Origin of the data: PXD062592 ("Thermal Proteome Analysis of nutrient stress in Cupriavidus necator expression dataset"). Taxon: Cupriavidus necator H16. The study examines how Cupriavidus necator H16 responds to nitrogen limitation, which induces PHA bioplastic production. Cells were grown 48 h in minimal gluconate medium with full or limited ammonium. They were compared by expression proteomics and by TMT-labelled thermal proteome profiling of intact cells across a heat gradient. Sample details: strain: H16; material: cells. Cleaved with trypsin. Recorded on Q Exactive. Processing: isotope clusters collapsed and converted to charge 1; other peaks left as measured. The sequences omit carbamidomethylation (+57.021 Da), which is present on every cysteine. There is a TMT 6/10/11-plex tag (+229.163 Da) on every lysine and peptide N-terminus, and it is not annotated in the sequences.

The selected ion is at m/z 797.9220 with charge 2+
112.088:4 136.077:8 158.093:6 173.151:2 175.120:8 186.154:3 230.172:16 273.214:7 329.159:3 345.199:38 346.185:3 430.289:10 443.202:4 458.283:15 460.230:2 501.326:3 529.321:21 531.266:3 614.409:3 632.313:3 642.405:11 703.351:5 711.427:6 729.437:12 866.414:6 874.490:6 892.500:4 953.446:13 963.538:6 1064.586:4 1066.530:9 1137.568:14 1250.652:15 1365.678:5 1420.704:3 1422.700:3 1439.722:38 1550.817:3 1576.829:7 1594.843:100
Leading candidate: DIALSYATANGGGR 0.99
Mods: only the fixed ones; Formula: C65[13C]4H112N19[15N]O23; Calculated monoisotopic mass: 1593.8314 Da; Bonds covered: 11 of 13; Protein's organism: Cupriavidus necator; Order taken from the database: none
Peaks accounted for:
112.088 4 R-NH3 immonium
136.077 8 Y immonium
158.093 6 y1-NH3
173.151 2 ?
175.120 8 y1
186.154 3 ?
230.172 16 intact tag
273.214 7 ?
329.159 3 y4-NH3
345.199 38 b1
346.185 3 y4
430.289 10 a2
443.202 4 y5-NH3
458.283 15 b2
460.230 2 y5
501.326 3 a3
529.321 21 b3
531.266 3 y6
614.409 3 a4
632.313 3 y7
642.405 11 b4
703.351 5 y8
711.427 6 b5-H2O
729.437 12 b5
866.414 6 y9
874.490 6 b6-H2O
892.500 4 b6
953.446 13 y10
963.538 6 b7
1064.586 4 b8
1066.530 9 y11
1137.568 14 y12
1250.652 15 y13
1365.678 5 ?
1420.704 3 ?
1422.700 3 ?
1439.722 38 ?
1550.817 3 ?
1576.829 7 ?
1594.843 100 precursor